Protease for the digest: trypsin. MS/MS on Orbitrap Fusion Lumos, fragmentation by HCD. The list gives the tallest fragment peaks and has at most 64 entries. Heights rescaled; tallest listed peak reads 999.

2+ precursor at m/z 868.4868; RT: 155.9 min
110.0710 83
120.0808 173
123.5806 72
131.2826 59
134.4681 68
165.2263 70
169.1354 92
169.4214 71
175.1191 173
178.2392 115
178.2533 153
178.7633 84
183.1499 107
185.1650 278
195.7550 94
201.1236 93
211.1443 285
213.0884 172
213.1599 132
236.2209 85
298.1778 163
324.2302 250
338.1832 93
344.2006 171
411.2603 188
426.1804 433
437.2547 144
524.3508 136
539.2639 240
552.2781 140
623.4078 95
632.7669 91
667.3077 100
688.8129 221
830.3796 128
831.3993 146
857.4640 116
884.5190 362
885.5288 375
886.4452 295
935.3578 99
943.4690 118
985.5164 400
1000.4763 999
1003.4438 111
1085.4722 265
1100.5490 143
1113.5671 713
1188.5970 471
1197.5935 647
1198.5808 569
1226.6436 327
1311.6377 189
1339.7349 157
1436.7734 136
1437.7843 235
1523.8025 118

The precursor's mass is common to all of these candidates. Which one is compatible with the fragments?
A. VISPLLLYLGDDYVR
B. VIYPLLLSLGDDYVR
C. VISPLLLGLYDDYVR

Final answer: C, VISPLLLGLYDDYVR. Matched b and y ions stand at 12 for A, 6 for B and 14 for C.

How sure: 99%
Annotated peaks: 1000.4763: y8, 1113.5671: y9, 1226.6436: y10, 185.1650: a2, 324.2302: int. PLL, 1437.7843: y12+i, 411.2603: int. ISPL, 175.1191: y1, 298.1778: int. ISP, 1339.7349: y11, 437.2547: y3, 552.2781: y4, 1436.7734: y12, 213.1599: b2, 830.3796: y6, 1523.8025: y13, 943.4690: y7, 667.3077: y5, 623.4078: b6